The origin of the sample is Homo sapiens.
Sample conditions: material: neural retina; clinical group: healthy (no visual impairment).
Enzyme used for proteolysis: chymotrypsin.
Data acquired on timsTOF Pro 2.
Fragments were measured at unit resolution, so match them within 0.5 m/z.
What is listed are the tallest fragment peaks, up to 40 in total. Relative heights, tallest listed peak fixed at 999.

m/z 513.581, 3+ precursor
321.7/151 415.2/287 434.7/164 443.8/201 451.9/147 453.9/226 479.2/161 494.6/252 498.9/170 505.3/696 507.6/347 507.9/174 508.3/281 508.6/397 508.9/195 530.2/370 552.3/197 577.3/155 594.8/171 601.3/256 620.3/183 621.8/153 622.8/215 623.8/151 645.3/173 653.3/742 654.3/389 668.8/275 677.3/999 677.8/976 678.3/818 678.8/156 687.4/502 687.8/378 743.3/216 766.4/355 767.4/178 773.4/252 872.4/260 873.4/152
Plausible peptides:
1. GKNDDDKLTEKEF | 99%
Modifications: none
Calculated monoisotopic mass: 1537.7260 Da
Cleavages seen: 10 of 12
Observed mass: 1537.721 Da
Fragment ions: {"y4+": 552.3, "y5+": 653.3, "y6+": 766.4, "y8++": 505.3, "y10++": 620.3, "y11++": 677.3, "b4+": 415.2, "b5+": 530.2, "b6+": 645.3, "b7+": 773.4, "b8++": 443.8, "b11++": 622.8, "b12++": 687.4, "b8-H2O++": 434.7, "b9++ or y12+++": 494.6, "parent-H2O+++": 507.6, "y5+ isotope": 654.3, "y6+ isotope": 767.4}